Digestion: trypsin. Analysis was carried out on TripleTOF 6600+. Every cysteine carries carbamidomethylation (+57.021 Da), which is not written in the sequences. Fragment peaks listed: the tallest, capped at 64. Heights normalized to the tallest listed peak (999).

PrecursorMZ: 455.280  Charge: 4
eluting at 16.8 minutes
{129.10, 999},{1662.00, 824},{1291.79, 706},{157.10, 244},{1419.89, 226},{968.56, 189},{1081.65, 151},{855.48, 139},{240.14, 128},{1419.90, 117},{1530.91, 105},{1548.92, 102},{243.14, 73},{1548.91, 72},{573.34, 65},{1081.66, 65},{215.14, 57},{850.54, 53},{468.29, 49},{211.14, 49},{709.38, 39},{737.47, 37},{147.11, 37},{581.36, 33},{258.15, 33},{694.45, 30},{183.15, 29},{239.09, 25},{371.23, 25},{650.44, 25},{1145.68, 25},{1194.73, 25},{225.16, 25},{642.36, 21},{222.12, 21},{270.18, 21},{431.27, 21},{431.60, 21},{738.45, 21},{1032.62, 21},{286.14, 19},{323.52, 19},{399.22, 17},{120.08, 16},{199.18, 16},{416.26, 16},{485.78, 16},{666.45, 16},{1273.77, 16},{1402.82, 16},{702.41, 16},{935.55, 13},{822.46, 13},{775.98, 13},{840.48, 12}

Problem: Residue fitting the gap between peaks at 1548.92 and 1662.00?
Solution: Gap of 113.08 observed, consistent with residue mass 113.08 for leucine or isoleucine (L/I).

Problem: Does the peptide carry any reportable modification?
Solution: No, none to report.

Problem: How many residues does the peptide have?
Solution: Its length is 17 residues.

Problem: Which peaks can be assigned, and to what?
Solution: a2 at 129.10, y1 at 147.11, b2 at 157.10, internal PI-CO at 183.15, internal PI at 211.14, internal IE-CO at 215.14, internal EK-H2O at 240.14, internal IE at 243.14, internal EK at 258.15, b3 at 270.18, y9+++ at 323.52, y15++++ at 416.26, y12+++ at 431.27, y6 at 642.36, internal PILLGR at 650.44, b7 at 737.47, b8 at 850.54, y8 at 855.48, y9 at 968.56, y10 at 1081.65, y11 at 1194.73, y12 at 1291.79, y13 at 1419.89, y14-H2O at 1530.91, y14 at 1548.92, y15 at 1662.00

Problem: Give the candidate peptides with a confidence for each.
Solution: GVIEKPILLGRPGNNLK (0.99)